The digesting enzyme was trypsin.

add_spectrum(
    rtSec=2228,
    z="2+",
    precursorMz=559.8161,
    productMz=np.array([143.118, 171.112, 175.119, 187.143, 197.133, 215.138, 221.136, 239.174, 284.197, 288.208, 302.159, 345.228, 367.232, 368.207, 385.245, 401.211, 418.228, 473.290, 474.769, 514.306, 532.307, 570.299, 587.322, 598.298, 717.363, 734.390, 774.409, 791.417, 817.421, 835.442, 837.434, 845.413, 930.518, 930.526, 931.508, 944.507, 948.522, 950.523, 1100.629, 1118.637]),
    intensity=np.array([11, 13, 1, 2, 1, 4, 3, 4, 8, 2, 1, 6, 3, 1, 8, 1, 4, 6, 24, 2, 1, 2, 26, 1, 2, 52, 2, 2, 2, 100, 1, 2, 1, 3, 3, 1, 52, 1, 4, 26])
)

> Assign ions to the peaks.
[(143.118, "a2"), (171.112, "b2"), (175.119, "y1"), (187.143, "internal IT-CO"), (197.133, "internal IT-H2O"), (215.138, "internal IT"), (284.197, "b3"), (288.208, "y2"), (345.228, "y3"), (367.232, "b4-H2O"), (385.245, "b4"), (418.228, "y7(2+)"), (473.290, "y4"), (474.769, "y8(2+)"), (514.306, "b5-H2O"), (532.307, "b5"), (570.299, "y5-NH3"), (587.322, "y5"), (717.363, "y6-NH3"), (734.390, "y6"), (774.409, "b7"), (817.421, "y7-H2O"), (835.442, "y7"), (930.518, "y8-H2O"), (931.508, "y8-NH3"), (944.507, "b9"), (948.522, "y8"), (1118.637, "precursor")]

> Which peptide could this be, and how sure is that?
1. AVITFNQGLR (very high, 99%)

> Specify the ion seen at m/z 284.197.
The peak at m/z 284.197 comes from b3, that is, the first 3 residues (AVI), charge 1+.

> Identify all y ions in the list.
y1, y2, y3, y4, y5, y6, y7 and y8.